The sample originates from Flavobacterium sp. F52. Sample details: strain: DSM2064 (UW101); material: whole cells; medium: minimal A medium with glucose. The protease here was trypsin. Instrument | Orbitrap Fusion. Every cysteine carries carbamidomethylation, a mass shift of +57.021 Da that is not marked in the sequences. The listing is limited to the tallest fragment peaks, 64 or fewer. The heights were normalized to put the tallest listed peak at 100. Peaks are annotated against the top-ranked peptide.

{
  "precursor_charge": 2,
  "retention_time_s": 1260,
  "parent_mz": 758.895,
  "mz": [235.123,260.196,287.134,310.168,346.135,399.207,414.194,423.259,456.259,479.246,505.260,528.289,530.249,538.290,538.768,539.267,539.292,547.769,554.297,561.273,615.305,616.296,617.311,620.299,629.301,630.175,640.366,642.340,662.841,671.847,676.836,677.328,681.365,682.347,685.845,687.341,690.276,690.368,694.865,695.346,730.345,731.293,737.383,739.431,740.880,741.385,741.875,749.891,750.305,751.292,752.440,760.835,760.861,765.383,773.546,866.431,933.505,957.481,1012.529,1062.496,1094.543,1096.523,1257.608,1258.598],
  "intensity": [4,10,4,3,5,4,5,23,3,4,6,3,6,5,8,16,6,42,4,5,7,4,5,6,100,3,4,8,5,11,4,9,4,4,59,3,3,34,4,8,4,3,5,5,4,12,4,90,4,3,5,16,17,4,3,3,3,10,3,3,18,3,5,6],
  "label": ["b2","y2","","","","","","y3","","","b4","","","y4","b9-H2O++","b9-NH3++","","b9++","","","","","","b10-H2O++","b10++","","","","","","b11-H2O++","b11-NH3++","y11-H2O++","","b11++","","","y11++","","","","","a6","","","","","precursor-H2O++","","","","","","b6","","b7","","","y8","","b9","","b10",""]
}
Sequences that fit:
#1 HPNRPYTLDYIK, 99%
Theoretical neutral mass: 1515.7834 Da
Share of listed intensity explained: 67%
Neutral mass: 1515.775 Da